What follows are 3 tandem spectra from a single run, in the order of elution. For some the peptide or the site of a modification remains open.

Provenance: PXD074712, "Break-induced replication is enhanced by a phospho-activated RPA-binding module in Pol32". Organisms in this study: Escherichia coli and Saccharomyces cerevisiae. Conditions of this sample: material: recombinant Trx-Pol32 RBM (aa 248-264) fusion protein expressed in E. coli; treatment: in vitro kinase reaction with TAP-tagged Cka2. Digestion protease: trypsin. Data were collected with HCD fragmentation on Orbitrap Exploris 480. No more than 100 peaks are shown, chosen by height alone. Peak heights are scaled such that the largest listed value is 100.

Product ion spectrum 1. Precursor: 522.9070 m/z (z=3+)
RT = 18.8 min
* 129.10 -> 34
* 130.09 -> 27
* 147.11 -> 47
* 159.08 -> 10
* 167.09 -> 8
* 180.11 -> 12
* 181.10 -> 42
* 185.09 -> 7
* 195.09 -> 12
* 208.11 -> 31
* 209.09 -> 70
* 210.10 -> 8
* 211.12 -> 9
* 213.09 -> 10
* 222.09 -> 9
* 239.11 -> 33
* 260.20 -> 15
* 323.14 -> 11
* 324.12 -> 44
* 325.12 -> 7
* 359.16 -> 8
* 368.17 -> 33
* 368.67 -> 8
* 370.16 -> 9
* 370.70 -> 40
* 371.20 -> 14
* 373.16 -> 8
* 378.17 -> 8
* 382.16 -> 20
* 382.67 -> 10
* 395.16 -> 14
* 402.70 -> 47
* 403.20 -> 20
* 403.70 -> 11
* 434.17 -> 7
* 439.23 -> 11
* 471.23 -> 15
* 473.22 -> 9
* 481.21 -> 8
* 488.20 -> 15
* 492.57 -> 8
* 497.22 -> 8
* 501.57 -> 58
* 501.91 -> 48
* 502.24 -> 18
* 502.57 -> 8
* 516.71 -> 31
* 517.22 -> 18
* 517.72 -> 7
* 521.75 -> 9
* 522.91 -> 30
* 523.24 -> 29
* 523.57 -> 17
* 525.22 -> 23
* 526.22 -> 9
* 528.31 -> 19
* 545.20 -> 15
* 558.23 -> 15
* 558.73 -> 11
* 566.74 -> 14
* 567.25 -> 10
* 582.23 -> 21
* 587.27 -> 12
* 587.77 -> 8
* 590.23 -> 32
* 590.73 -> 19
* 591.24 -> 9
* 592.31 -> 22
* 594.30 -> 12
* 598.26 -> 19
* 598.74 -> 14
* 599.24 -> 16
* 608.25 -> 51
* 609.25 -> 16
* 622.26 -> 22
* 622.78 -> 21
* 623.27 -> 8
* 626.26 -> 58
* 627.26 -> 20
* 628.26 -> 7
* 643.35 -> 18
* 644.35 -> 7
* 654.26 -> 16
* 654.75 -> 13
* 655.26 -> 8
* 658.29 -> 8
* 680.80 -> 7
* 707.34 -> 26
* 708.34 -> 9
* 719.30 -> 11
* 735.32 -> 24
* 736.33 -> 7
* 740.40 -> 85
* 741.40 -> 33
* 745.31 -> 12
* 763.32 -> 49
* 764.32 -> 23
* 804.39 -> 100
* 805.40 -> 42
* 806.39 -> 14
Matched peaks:
  147.11 y1 +K
  260.20 y2 +I
  592.31 y5 +GM[+15.9949]Q
  707.34 y6 +D
  804.39 y7 +P
  402.70 y7++
  471.23 y8++ +H
  626.26 b6
  763.32 b7 +H
  382.16 b7++
  488.20 b9++ +PD
  516.71 b10++ +G
  590.23 b11++ +M[+15.9949]
  654.26 b12++ +Q
  129.10 y1-H2O
  130.09 y1-NH3
  528.31 y5-CH4SO
  740.40 y7-CH4SO
  370.70 y7-CH4SO++
  439.23 y8-CH4SO++
  208.11 b2-H2O
  209.09 b2-NH3
  323.14 b3-H2O
  324.12 b3-NH3
  395.16 b4-NH3
  525.22 b5-H2O
  608.25 b6-H2O
  745.31 b7-H2O
  373.16 b7-H2O++
  598.26 a6
  735.32 a7
  501.57 prec-CH4SO+++
  522.91 prec+++
  185.09 int PD-CO
  213.09 int PD
  545.20 int PDGM[+15.9949]Q
  658.29 int PDGM[+15.9949]QI
  210.10 b2-NH3 isotope
  325.12 b3-NH3 isotope
  371.20 y7-CH4SO++ isotope
  382.67 b7++ isotope
  403.20 y7++ isotope
  403.70 y7++ 2nd isotope
  501.91 prec-CH4SO+++ isotope
  502.24 prec-CH4SO+++ 2nd isotope
  502.57 prec-CH4SO+++ 3rd isotope
  517.22 b10++ isotope
  517.72 b10++ 2nd isotope
  523.24 prec+++ isotope
  523.57 prec+++ 2nd isotope
  526.22 b5-H2O isotope
  609.25 b6-H2O isotope
  627.26 b6 isotope
  628.26 b6 2nd isotope
  708.34 y6 isotope
  736.33 a7 isotope
  741.40 y7-CH4SO isotope
  764.32 b7 isotope
  805.40 y7 isotope
  806.39 y7 2nd isotope
Candidate: QPDAMT[-18.0106]HPDGM[+15.9949]QIK
Estimated probability: 85%

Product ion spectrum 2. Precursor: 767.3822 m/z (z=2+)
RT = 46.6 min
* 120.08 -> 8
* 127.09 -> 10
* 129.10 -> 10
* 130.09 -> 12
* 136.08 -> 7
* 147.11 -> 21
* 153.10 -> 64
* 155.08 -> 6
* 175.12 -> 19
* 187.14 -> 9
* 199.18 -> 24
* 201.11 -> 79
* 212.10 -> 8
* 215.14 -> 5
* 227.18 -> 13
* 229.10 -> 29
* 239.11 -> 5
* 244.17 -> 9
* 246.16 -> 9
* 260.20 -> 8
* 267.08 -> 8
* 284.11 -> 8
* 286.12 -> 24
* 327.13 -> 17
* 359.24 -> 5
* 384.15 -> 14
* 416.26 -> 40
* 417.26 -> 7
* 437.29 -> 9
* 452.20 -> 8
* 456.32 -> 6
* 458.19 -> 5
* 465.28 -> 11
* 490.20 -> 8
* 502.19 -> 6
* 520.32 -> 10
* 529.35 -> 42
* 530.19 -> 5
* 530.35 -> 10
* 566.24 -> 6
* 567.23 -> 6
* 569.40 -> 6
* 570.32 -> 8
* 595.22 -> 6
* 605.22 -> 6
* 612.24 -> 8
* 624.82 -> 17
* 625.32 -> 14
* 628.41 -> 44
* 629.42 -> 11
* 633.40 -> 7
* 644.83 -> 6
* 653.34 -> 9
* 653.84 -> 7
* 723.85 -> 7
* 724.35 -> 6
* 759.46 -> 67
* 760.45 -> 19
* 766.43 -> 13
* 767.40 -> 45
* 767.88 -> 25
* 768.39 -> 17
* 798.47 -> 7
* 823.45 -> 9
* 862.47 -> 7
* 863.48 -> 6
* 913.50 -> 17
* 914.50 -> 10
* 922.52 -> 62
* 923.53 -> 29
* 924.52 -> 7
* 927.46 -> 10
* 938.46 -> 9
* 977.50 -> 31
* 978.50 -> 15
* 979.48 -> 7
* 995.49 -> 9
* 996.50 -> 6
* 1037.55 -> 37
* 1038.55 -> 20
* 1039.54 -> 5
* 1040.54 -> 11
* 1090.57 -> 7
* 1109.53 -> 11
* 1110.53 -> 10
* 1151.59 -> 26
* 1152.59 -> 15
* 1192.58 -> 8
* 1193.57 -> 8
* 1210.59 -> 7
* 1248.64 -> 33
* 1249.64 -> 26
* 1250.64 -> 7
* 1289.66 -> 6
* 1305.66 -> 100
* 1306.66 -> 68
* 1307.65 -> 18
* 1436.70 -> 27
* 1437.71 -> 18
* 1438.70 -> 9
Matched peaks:
  175.12 y1 +R
  246.16 y2 +A
  359.24 y3 +L
  416.26 y4 +G
  529.35 y5 +I
  628.41 y6 +V
  759.46 y7 +M
  922.52 y8 +Y
  1037.55 y9 +D
  1151.59 y10 +N
  1248.64 y11 +P
  624.82 y11++
  1305.66 y12 +G
  653.34 y12++
  1436.70 y13 +M
  229.10 b2 +PM
  286.12 b3 +G
  612.24 b6 +PND
  644.83 y12-NH3++
  595.22 b6-NH3
  201.11 a2
  127.09 int GP-CO
  155.08 int GP
  212.10 int PN
  327.13 int PND
  384.15 int GPND
  136.08 Imm-Y
  417.26 y4 isotope
  530.35 y5 isotope
  625.32 y11++ isotope
  629.42 y6 isotope
  653.84 y12++ isotope
  923.53 y8 isotope
  1038.55 y9 isotope
  1152.59 y10 isotope
  1249.64 y11 isotope
  1250.64 y11 2nd isotope
  1306.66 y12 isotope
  1437.71 y13 isotope
  1438.70 y13 2nd isotope
Candidate: PMGPNDYMVIGLAR
Estimated probability: 99%
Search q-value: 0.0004

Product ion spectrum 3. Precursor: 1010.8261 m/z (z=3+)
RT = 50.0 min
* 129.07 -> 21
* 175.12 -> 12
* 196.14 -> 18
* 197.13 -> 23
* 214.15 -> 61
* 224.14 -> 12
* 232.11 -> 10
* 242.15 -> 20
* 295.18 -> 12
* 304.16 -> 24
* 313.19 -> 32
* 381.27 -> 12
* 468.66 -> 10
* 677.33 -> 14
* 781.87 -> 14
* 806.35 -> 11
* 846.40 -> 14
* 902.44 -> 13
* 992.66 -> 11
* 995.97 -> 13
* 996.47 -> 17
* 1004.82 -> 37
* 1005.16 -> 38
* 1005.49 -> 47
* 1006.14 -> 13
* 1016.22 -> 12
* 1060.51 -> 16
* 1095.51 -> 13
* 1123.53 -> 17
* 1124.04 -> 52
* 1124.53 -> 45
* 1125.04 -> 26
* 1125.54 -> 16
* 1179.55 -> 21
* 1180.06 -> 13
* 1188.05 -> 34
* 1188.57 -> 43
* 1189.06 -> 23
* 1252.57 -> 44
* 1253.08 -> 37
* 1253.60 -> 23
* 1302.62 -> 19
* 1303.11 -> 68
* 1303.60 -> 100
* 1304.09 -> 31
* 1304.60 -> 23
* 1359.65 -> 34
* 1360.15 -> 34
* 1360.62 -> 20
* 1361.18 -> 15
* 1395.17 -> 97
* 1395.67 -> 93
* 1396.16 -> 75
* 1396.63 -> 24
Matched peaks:
  175.12 y1 +R
  304.16 y2 +E
  677.33 y5 +MIE
  781.87 y12++
  846.40 y13++ +E
  995.97 y15++ +WL
  1095.51 y17++ +AQ
  1124.04 y18++ +G
  1188.05 y19++ +Q
  1252.57 y20++ +E
  1303.11 y21++ +T
  1359.65 y22++ +L
  1395.17 y23++ +A
  242.15 b2 +QI
  313.19 b3 +A
  1179.55 y19-NH3++
  224.14 b2-H2O
  295.18 b3-H2O
  214.15 a2
  1004.82 prec-H2O+++
  129.07 int GA
  996.47 y15++ isotope
  1005.16 prec-H2O+++ isotope
  1005.49 prec-H2O+++ 2nd isotope
  1180.06 y19-NH3++ isotope
  1303.60 y21++ isotope
  1304.09 y21++ 2nd isotope
  1304.60 y21++ 3rd isotope
  1360.15 y22++ isotope
  1395.67 y23++ isotope
  1396.16 y23++ 2nd isotope
Candidate: QIALTEQGAQWLEEN[+0.9840]REQVEMIEER
Estimated probability: 75%